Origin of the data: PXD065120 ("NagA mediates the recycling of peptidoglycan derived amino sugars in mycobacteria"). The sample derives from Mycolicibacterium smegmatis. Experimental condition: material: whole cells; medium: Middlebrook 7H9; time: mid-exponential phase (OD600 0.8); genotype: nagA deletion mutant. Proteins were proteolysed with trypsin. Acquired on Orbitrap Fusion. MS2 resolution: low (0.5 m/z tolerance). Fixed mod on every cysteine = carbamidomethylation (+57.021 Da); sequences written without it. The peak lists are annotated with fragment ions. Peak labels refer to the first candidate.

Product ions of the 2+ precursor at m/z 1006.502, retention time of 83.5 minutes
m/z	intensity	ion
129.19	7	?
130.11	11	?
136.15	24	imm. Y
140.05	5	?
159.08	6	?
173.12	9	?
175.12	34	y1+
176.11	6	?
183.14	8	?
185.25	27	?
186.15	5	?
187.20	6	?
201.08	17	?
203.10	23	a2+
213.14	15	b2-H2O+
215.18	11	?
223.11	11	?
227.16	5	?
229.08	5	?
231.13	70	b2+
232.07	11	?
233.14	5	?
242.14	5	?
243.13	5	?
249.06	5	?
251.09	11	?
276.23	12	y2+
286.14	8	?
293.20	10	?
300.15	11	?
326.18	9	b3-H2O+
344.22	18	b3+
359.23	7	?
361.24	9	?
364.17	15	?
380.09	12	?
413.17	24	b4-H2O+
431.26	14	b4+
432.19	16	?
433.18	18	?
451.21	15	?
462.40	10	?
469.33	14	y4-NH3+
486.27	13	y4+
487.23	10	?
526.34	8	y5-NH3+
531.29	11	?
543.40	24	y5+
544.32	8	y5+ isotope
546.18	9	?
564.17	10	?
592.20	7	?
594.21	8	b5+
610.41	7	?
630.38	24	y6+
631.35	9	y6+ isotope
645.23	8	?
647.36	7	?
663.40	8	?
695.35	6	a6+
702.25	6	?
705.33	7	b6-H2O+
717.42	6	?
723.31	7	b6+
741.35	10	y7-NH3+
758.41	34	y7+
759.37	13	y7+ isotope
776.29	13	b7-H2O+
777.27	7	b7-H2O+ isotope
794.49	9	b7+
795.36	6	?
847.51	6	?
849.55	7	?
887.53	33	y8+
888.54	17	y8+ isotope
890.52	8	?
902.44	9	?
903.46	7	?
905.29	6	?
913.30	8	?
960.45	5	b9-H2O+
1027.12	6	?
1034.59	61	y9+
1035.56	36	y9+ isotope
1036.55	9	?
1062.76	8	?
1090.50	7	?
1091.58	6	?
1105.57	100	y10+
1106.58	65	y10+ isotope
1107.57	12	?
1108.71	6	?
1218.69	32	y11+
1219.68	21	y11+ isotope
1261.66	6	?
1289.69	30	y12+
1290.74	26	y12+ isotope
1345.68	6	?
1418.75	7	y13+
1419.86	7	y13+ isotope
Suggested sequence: TEISYEAIAFEQSGPITR, very high
Mods: none
Formula: C89H138N22O31
Share of listed intensity explained: 63%
Backbone bonds with an ion: 15 of 17
Source protein: Enoyl-CoA hydratase/isomerase (MSMEG_4299, A0R088)
Residues: 2-19
Precursor neutral mass: 2010.989 Da
Order not fixed by the main ion series: T1-E2, P15-I16